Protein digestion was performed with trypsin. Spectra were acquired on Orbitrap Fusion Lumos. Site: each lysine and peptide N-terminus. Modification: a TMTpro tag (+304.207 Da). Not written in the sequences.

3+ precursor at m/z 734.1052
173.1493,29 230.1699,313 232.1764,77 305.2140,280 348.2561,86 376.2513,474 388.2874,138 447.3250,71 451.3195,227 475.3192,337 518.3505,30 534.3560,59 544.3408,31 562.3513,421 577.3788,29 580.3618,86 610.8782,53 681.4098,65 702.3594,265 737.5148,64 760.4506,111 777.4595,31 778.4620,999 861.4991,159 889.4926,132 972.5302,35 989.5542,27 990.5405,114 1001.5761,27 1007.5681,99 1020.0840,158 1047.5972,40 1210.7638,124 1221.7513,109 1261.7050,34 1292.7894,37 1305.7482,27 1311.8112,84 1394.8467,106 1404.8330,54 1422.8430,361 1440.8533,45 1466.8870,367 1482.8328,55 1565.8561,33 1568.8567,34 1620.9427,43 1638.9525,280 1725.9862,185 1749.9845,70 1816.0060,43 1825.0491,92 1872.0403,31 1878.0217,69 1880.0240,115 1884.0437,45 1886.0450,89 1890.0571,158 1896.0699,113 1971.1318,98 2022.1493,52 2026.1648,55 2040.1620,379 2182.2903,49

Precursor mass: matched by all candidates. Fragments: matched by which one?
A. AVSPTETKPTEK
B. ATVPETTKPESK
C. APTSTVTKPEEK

A = AVSPTETKPTEK. Matches among the b and y ions: 19 for A, 4 for B and 8 for C.

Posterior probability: 99%
Peaks accounted for: 305.2140 (cleaved tag), 348.2561 (a(1)), 376.2513 (b(1)), 447.3250 (a(2)), 451.3195 (y(1)), 475.3192 (b(2)), 534.3560 (a(3)), 544.3408 (b(3)-H2O), 562.3513 (b(3)), 580.3618 (y(2)), 681.4098 (y(3)), 760.4506 (b(5)), 778.4620 (y(4)), 861.4991 (a(6)), 889.4926 (b(6)), 972.5302 (b(7)-H2O), 990.5405 (b(7)), 1210.7638 (y(5)), 1311.8112 (y(6)), 1394.8467 (a(8)), 1404.8330 (b(8)-H2O), 1422.8430 (b(8)), 1440.8533 (y(7)), 1620.9427 (b(10)), 1638.9525 (y(9)), 1725.9862 (y(10)), 1749.9845 (b(11)), 1825.0491 (y(11))